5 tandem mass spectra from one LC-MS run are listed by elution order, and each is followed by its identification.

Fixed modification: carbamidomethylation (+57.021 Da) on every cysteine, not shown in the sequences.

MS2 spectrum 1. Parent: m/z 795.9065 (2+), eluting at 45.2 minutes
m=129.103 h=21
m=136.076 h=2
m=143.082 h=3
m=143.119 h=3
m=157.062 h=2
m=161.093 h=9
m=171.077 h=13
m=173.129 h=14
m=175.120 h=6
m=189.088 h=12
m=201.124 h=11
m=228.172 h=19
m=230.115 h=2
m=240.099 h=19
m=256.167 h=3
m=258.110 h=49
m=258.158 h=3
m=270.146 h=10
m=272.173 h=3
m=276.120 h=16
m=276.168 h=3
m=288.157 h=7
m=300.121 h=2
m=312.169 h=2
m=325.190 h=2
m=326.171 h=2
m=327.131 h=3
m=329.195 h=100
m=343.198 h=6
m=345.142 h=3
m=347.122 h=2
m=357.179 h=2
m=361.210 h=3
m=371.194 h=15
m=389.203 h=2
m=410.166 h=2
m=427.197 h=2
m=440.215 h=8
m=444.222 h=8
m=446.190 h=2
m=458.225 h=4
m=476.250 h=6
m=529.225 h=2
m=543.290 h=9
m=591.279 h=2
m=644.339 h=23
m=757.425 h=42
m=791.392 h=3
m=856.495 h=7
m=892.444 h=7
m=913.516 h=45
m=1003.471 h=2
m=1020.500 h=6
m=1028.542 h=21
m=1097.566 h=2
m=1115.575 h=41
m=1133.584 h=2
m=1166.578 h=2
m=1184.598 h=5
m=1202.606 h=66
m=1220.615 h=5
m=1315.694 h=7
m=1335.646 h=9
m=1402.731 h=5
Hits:
- TSSLSSDGVLTVN(+0.98)GPR, 0.99
Peak assignments: y3 at 329.195, y12 at 1202.606, b3-H2O at 258.110, y9 at 913.516, y7 at 757.425, y11 at 1115.575, y6 at 644.339, y10 at 1028.542, b3 at 276.120, b4-H2O at 371.194, SL-CO internal at 173.129, b2-H2O at 171.077, b2 at 189.088, SL internal at 201.124, SSL-H2O internal at 270.146, a2 at 161.093, y5 at 543.290, y4 at 444.222, SSL internal at 288.157, y8 at 856.495, y13 at 1315.694, y1 at 175.120, y12-H2O at 1184.598, y14 at 1402.731, b5-H2O at 458.225, y2 at 272.173, a4 at 361.210, y3-NH3 at 312.169, y11-H2O at 1097.566, y4-NH3 at 427.197, b4 at 389.203, SSDG internal at 347.122

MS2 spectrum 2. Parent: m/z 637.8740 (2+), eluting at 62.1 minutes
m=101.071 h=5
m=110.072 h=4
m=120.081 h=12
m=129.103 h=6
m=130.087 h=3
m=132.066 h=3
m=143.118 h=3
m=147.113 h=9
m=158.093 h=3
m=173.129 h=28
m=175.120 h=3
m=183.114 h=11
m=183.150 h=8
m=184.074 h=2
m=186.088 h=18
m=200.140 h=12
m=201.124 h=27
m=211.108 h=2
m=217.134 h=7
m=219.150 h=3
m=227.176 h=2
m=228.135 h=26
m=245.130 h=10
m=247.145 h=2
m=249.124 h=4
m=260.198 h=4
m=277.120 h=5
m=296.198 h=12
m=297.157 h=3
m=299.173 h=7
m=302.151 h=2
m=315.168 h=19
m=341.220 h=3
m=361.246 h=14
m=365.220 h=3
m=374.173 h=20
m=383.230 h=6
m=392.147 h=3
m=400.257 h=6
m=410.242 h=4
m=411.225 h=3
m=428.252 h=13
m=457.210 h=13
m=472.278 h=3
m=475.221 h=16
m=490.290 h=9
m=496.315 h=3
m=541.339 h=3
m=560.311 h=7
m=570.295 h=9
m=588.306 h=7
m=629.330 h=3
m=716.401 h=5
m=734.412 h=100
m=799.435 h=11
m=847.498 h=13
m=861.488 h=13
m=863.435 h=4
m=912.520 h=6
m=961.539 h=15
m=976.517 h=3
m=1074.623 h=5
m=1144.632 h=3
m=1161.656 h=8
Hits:
- ISLNIPFETLK, 0.99
Peak assignments: y6 at 734.412, a2 at 173.129, b2 at 201.124, LN internal at 228.135, PFE internal at 374.173, SLN internal at 315.168, PFET internal at 475.221, y8 at 961.539, y3 at 361.246, y7 at 847.498, b4 at 428.252, LN-CO internal at 200.140, b3-H2O at 296.198, immonium F at 120.081, b2-H2O at 183.114, PF internal at 245.130, y1 at 147.113, y4 at 490.290, y10 at 1161.656, PF-CO internal at 217.134, PFETL internal at 588.306, y1-H2O at 129.103, a4 at 400.257, y6-H2O at 716.401, FE internal at 277.120, y9 at 1074.623, FE-CO internal at 249.124, y2 at 260.198, b4-H2O at 410.242, y4-H2O at 472.278, b5 at 541.339, b4-NH3 at 411.225, y1-NH3 at 130.087, LNI internal at 341.220, y10-NH3 at 1144.632, SLN-H2O internal at 297.157

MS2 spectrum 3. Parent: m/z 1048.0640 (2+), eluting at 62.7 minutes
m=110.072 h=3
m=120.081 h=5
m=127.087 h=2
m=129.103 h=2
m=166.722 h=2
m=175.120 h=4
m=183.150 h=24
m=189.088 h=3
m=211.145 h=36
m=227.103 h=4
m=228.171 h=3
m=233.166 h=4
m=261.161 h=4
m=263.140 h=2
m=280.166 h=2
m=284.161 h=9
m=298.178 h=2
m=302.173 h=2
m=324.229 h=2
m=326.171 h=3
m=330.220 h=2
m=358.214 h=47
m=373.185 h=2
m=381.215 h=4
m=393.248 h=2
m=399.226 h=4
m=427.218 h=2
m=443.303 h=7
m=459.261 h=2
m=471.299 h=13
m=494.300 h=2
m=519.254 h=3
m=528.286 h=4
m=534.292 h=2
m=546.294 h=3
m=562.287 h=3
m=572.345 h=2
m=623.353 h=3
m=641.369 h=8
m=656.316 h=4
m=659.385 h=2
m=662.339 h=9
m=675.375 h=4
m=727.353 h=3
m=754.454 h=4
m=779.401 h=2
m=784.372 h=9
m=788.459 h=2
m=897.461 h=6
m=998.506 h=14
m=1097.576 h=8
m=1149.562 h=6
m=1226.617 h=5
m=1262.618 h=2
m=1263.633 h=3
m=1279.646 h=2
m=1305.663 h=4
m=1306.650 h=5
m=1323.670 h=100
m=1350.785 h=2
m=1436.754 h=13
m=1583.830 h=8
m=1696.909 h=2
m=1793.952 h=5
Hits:
- TSIPIFLPEVTIGAHQTDR, 0.99
Peak assignments: y12 at 1323.670, PIF internal at 358.214, IP internal at 211.145, IP-CO internal at 183.150, y9 at 998.506, y13 at 1436.754, IPIF internal at 471.299, y12++ at 662.339, y7 at 784.372, b3-H2O at 284.161, y14 at 1583.830, y10 at 1097.576, b6-H2O at 641.369, y8 at 897.461, y16 at 1793.952, immonium F at 120.081, y11 at 1226.617, y12-NH3 at 1306.650, PE internal at 227.103, IF internal at 261.161, y12-H2O at 1305.663, y5 at 656.316, y1 at 175.120, b4-H2O at 381.215, b4 at 399.226, IF-CO internal at 233.166, b7-H2O at 754.454, b2 at 189.088, PEV internal at 326.171, immonium H at 110.072, y6 at 727.353, y4 at 519.254, b13-H2O at 1350.785, y15 at 1696.909, IPI internal at 324.229, b5-H2O at 494.300, SIP-H2O internal at 280.166, SIP internal at 298.178, b6 at 659.385, b3 at 302.173, PEVT internal at 427.218, y3-H2O at 373.185

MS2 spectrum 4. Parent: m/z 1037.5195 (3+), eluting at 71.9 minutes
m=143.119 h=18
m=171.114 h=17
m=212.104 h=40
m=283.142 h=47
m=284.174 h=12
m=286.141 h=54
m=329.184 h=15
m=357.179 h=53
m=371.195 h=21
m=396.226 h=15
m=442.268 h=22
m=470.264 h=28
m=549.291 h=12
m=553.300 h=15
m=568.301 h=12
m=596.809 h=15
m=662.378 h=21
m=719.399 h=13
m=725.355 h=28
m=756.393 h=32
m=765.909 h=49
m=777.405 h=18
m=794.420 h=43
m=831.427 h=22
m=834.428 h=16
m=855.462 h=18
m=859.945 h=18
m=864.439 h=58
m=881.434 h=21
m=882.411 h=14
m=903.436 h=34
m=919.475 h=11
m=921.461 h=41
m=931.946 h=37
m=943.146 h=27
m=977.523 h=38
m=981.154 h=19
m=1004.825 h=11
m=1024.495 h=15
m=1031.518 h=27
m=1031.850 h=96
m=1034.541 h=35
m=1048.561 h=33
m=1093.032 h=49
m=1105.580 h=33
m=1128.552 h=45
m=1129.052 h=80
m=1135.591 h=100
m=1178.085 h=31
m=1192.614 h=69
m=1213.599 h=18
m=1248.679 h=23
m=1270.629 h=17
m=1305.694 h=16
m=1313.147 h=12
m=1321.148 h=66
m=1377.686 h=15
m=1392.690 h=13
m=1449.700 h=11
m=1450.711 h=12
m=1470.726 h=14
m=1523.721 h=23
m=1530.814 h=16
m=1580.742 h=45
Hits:
- VADALTNAVAHVDDMPN(+0.98)ALSALSDLHAHKL, 0.90
Peak assignments: p-NH3+++ at 1031.850, y21++ iso1 at 1129.052, y25++ at 1321.148, b3 at 286.141, b4 at 357.179, y20++ at 1093.032, y21++ at 1128.552, y15++ at 794.420, b8 at 756.393, y22++ at 1178.085, b5 at 470.264, p-H2O+++ at 1031.518, b15 at 1523.721, a5 at 442.268, ADAL internal at 371.195, y23++ at 1213.599, b9 at 855.462, y16++ at 859.945, a2 at 143.119, y24++ at 1270.629, b2 at 171.114, a4 at 329.184, b6-H2O at 553.300, y26++ at 1377.686, y19++ at 1024.495, y28++ at 1470.726, b14 at 1392.690, b26-H2O++ at 1313.147

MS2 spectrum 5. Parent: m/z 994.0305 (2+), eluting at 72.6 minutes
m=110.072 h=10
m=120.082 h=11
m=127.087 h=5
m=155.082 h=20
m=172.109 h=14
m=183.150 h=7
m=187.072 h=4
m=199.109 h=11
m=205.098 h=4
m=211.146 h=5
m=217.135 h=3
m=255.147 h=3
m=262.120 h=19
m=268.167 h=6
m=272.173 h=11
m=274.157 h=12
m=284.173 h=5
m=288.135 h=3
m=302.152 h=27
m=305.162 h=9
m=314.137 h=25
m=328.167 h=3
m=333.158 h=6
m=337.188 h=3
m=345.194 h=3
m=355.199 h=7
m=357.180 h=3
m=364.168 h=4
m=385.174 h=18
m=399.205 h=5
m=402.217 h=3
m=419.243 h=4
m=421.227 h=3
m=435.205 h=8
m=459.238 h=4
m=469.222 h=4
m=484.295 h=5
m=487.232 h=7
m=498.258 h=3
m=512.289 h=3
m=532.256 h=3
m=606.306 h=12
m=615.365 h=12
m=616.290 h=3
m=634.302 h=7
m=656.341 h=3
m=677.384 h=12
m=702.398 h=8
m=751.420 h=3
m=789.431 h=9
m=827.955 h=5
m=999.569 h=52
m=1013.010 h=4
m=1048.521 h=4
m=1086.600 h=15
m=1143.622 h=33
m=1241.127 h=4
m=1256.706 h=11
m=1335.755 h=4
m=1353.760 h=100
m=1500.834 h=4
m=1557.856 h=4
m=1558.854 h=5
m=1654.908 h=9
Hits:
- FGGAPGFPLGSPLSSPVFPR, 0.99
Peak assignments: y13 at 1353.760, y9 at 999.569, y11 at 1143.622, PGF internal at 302.152, PG internal at 155.082, b3 at 262.120, y10 at 1086.600, y5 at 615.365, a7 at 606.306, y13++ at 677.384, y12 at 1256.706, y2 at 272.173, immonium F at 120.082, y7 at 789.431, y16 at 1654.908, a4 at 305.162, y6 at 702.398, b7 at 634.302, PL-CO internal at 183.150, b6 at 487.232, PLGS internal at 355.199, b4 at 333.158, PLG internal at 268.167, PGFP internal at 399.205, PL internal at 211.146, PG-CO internal at 127.087, y16++ at 827.955, y15 iso1 at 1558.854, y14 at 1500.834, b6-H2O at 469.222, y13-H2O at 1335.755, b2 at 205.098, y15 at 1557.856, a6 at 459.238, y3 at 419.243, PGFPL internal at 512.289, y2-NH3 at 255.147, b7-H2O at 616.290, y3-NH3 at 402.217

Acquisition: The material is from Homo sapiens. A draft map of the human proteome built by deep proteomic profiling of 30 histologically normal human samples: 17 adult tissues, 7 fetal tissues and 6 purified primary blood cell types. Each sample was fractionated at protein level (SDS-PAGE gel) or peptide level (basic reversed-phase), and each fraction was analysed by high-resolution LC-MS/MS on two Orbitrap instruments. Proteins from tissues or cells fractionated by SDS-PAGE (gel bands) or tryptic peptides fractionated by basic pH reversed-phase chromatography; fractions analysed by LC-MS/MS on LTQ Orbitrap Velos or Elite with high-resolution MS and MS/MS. Sample details: clinical group: histologically normal; time: adult; material: heart; extract: basic reversed-phase peptide fractionation; method: basic reversed-phase fractionation, LTQ Orbitrap Velos; fraction: 16. Precursor fragmentation: HCD.